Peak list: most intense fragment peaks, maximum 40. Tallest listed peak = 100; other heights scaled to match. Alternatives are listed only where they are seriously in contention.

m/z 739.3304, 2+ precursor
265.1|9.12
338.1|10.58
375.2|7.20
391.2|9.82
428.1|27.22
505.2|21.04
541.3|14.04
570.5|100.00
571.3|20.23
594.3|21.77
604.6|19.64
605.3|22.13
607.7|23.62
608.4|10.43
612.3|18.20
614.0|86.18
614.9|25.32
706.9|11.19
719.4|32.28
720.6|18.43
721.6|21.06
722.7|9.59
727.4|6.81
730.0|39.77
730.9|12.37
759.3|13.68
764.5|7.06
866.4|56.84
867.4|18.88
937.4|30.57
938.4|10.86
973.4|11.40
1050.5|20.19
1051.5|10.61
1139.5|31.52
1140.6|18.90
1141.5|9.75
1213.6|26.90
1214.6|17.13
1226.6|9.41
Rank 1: TYM[+31.9898]LAFDVNDEK
Estimated probability: 0.90
PTMs: dioxidation on M3 | Molecular formula: C64H96N14O24S | Monoisotopic mass: 1476.6443 Da | Precursor error: +1.3 ppm | Bonds covered: 7 of 11 | Observed mass: 1476.646 Da
Annotation: {"391.2": "y3", "505.2": "y4", "719.4": "y6", "866.4": "y7", "937.4": "y8", "1050.5": "y9", "1213.6": "y10", "265.1": "b2", "428.1": "b3", "541.3": "b4", "612.3": "b5", "759.3": "b6", "973.4": "b8", "594.3": "b5-H2O", "730.0": "prec-H2O++", "720.6": "y6 iso1", "867.4": "y7 iso1", "938.4": "y8 iso1", "1051.5": "y9 iso1", "1214.6": "y10 iso1"}

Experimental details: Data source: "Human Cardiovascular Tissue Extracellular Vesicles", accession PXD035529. Recorded for this sample: organism: Homo sapiens; material: carotid artery tissue extracellular vesicles. The proteins underwent trypsin digestion. The fragmentation method was CID, and the measurements were made on Orbitrap Fusion Lumos. Low-resolution MS/MS; allow 0.5 m/z on fragment masses.